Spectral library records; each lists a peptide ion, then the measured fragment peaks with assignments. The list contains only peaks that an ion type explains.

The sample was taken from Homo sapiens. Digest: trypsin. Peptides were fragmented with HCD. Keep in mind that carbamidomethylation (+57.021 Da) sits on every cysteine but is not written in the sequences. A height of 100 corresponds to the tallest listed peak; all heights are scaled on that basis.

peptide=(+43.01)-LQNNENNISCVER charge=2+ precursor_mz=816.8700
- 650.292/100 "y5"
- 175.119/56 "y1"
- 129.102/54 "a1"
- 991.460/46 "y8"
- 304.160/31 "y2"
- 563.258/29 "y4"
- 1348.594/26 "y11"
- 877.416/24 "y7"
- 1234.548/23 "y10"
- 763.371/23 "y6"
- 1120.504/22 "y9"
- 403.229/20 "y3"
- 157.097/17 "b1"
- 1331.570/15 "y11-NH3"
- 340.126/13 "NNE-H2O internal"
- 226.082/12 "NE-H2O internal"
- 285.155/12 "b2"
- 974.439/12 "y8-NH3"
- 243.109/11 "QN internal"
- 1217.530/10 "y10-NH3"
- 1102.494/9 "y9-H2O"
- 229.093/8 "NN internal"
- 730.320/8 "y12-NH3(2+)"
- 729.825/8 "y12-H2O(2+)"
- 973.453/5 "y8-H2O"
- 1459.631/4 "y12-NH3"
- 244.092/4 "NE internal"
- 268.128/4 "b2-NH3"
- 358.133/4 "NNE internal"
- 216.098/3 "NE-CO internal"
- 860.393/3 "y7-NH3"
Probability: 0.99